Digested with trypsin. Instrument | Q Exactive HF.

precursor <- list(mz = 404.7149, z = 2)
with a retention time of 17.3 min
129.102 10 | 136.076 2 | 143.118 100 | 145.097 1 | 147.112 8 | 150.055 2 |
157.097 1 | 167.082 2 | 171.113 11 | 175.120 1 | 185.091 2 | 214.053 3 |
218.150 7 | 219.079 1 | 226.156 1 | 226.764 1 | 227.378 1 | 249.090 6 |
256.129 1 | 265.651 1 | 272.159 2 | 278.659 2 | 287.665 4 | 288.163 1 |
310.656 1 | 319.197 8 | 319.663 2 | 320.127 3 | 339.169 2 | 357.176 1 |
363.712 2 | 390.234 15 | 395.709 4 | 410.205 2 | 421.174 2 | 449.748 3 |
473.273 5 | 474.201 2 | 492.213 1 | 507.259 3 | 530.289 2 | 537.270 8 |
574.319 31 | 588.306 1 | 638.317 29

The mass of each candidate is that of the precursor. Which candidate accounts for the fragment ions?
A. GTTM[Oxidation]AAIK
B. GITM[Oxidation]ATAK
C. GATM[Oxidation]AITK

B, GITM[Oxidation]ATAK. b and y ions with a match: 1 for A, 9 for B and 1 for C.

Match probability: 0.99
Fragment assignments: y1 (147.112), y2 (218.150), y3 (319.197), y4 (390.234), y5 (537.270), y6 (638.317), y6 2+ (319.663), b2 (171.113), b3 (272.159), y1-H2O (129.102), y5-CH4SO (473.273), y6-CH4SO (574.319), y6-CH4SO 2+ (287.665), y6-H2O 2+ (310.656), a2 (143.118), precursor-H2O 2+ (395.709), internal M[Oxidation]A (219.079), internal TM[Oxidation] (249.090), internal TM[Oxidation]A (320.127), internal TM[Oxidation]AT (421.174)